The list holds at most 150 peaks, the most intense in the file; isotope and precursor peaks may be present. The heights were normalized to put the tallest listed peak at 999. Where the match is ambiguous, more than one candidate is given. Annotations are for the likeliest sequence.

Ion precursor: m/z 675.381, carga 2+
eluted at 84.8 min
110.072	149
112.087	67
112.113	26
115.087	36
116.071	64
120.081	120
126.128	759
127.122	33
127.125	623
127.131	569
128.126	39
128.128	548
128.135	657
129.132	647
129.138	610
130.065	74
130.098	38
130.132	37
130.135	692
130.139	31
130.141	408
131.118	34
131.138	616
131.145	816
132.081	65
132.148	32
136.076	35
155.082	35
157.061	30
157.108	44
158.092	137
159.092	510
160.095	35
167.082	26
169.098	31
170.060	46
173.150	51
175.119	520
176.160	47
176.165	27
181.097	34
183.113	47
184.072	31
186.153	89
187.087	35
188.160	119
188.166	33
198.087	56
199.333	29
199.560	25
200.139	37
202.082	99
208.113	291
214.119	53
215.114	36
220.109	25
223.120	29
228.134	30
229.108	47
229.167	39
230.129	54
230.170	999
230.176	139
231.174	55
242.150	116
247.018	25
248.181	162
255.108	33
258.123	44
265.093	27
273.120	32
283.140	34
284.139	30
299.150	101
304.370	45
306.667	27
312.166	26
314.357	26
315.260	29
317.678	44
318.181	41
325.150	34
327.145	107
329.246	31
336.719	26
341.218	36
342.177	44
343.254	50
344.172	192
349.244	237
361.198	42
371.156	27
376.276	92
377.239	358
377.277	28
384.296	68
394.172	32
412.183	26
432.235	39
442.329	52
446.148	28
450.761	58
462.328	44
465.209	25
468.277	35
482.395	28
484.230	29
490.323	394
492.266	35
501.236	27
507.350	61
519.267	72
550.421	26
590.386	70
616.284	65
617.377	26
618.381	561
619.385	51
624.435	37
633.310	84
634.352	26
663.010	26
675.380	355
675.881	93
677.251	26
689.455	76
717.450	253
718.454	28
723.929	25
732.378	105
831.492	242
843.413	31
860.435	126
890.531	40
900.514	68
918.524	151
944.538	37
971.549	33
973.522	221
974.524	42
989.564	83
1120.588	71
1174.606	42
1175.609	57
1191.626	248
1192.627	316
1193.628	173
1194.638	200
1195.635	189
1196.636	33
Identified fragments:
m/z 175.119: y1
m/z 361.198: y2
m/z 432.235: y3
m/z 519.267: y4
m/z 633.310: y5
m/z 732.378: y6
m/z 860.435: y7
m/z 973.522: y8
m/z 377.239: b1
m/z 490.323: b2
m/z 618.381: b3
m/z 717.450: b4
m/z 831.492: b5
m/z 918.524: b6
m/z 989.564: b7
m/z 157.108: y1-H2O
m/z 158.092: y1-NH3
m/z 344.172: y2-NH3
m/z 616.284: y5-NH3
m/z 843.413: y7-NH3
m/z 900.514: b6-H2O
m/z 971.549: b7-H2O
m/z 349.244: a1
m/z 462.328: a2
m/z 590.386: a3
m/z 689.455: a4
m/z 890.531: a6
m/z 675.380: parent(2+)
m/z 184.072: internal-NS-H2O
m/z 200.139: internal-QV-CO
m/z 202.082: internal-NS
m/z 214.119: internal-VN
m/z 228.134: internal-QV
m/z 230.129: internal-AW-CO
m/z 242.150: internal-LQ
m/z 255.108: internal-NSA-H2O
m/z 258.123: internal-AW
m/z 273.120: internal-NSA
m/z 341.218: internal-LQV
m/z 342.177: internal-QVN
m/z 112.087: imm(R-NH3)
m/z 120.081: imm(F)
m/z 159.092: imm(W)
m/z 230.170: cleaved tag
m/z 126.128: reporter
m/z 127.122: reporter
m/z 127.125: reporter
m/z 127.131: reporter
m/z 128.126: reporter
m/z 128.128: reporter
m/z 128.135: reporter
m/z 129.132: reporter
m/z 129.138: reporter
m/z 130.132: reporter
m/z 130.135: reporter
m/z 130.139: reporter
m/z 130.141: reporter
m/z 131.138: reporter
m/z 131.145: reporter
m/z 132.148: reporter iso1
m/z 160.095: imm(W) iso1
m/z 231.174: cleaved tag iso1
m/z 619.385: b3 iso1
m/z 675.881: parent(2+) iso1
m/z 718.454: b4 iso1
m/z 974.524: y8 iso1
Best hit: [TMT6plex]-FLQVNSAWR
ID confidence: 99%
Formula: C60[13C]4H97N16[15N]O15
Calculated mass: 1348.7455 Da
Matched intensity: 74%
Taxon: Homo sapiens
Precursor neutral mass: 1348.747 Da

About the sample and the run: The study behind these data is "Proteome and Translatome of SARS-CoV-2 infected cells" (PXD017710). Species of origin: Homo sapiens. Methanol/chloroform precipitation, urea lysis, LysC/trypsin digestion, C18 SepPak desalting, TMT labelling, pooling, high-pH reversed-phase fractionation (8 fractions); Q Exactive HF. Digestion protease: trypsin. Measured on Q Exactive HF (HCD).